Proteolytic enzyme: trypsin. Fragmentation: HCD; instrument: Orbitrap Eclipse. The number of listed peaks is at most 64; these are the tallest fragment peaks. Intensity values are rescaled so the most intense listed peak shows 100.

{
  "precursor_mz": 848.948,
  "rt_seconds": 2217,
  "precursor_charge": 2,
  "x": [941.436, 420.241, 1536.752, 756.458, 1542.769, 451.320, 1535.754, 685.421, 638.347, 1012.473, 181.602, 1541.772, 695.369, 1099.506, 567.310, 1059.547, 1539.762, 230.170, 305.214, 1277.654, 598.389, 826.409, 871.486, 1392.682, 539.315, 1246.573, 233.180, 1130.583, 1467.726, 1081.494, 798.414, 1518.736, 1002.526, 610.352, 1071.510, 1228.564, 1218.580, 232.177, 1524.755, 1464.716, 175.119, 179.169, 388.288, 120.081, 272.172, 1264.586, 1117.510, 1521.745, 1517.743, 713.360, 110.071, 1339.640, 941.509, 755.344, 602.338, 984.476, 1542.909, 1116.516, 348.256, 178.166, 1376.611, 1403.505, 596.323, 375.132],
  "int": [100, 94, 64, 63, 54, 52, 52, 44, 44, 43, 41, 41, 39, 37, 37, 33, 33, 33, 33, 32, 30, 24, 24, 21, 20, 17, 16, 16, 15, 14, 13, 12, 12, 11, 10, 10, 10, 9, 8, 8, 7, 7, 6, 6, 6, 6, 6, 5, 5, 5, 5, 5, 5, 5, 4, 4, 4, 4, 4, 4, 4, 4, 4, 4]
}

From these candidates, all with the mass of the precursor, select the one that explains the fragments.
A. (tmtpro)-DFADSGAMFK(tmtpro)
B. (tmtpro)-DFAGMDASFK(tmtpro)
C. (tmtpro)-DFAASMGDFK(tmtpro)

Answer: B
Totals of matched b and y ions: 10 for A, 18 for B and 11 for C.

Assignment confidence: 99%
Annotated peaks: {"451.320": "y1", "598.389": "y2", "685.421": "y3", "756.458": "y4", "871.486": "y5", "1002.526": "y6", "1059.547": "y7", "1130.583": "y8", "1277.654": "y9", "420.241": "b1", "567.310": "b2", "638.347": "b3", "695.369": "b4", "826.409": "b5", "941.436": "b6", "1012.473": "b7", "1099.506": "b8", "1246.573": "b9", "1081.494": "b8-H2O", "1228.564": "b9-H2O", "539.315": "a2", "610.352": "a3", "798.414": "a5", "984.476": "a7", "1071.510": "a8", "1218.580": "a9", "375.132": "AGMD internal", "120.081": "Imm-F", "305.214": "whole tag"}